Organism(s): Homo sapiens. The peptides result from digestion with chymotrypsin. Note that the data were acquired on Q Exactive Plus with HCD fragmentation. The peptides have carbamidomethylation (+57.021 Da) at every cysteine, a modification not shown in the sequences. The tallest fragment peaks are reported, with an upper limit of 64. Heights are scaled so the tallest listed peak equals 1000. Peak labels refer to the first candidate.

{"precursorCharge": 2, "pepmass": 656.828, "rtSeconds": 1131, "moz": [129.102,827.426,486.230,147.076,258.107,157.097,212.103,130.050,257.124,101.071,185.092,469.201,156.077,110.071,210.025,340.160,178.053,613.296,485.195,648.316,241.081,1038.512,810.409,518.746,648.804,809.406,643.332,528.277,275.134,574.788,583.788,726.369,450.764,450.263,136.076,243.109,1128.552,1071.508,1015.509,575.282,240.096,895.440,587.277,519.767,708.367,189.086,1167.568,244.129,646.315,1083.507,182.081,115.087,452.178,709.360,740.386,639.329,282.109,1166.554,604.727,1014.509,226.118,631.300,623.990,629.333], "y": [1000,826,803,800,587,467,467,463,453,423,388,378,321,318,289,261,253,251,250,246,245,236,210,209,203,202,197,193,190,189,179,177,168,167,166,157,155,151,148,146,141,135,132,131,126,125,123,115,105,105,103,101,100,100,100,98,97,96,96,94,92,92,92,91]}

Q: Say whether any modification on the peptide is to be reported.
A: No, none.

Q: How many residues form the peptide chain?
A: The peptide is 12 residues long.

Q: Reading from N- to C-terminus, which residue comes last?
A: That is glutamine (Q).

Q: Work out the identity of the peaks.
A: y(1)+ = 147.08, y(2)+ = 275.13, y(4)+ = 486.23, y(5)+ = 587.28, y(9)+ = 1014.51, y(10)+ = 1128.55, b(2)+ = 185.09, b(5)+ = 485.20, b(6)+ = 613.30, b(7)+ = 726.37, b(8)+ = 827.43, b(10)+ = 1038.51, b(10)++ = 519.77, b(11)++ = 583.79, y(1)-NH3+ = 130.05, y(2)-H2O+ = 257.12, y(2)-NH3+ = 258.11, y(4)-NH3+ = 469.20, b(3)-NH3+ = 282.11, b(7)-H2O+ = 708.37, b(7)-NH3+ = 709.36, b(8)-H2O+ = 809.41, b(8)-NH3+ = 810.41, b(11)-H2O++ = 574.79, b(11)-NH3++ = 575.28, a(2)+ = 157.10, prec-NH3++ = 648.32, internal PN = 212.10, internal NQ = 243.11, internal PNQ = 340.16, imm Q = 101.07

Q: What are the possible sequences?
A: SPNGEKLTPNQQ
Match confidence: 0.99
Alternative assignments: none found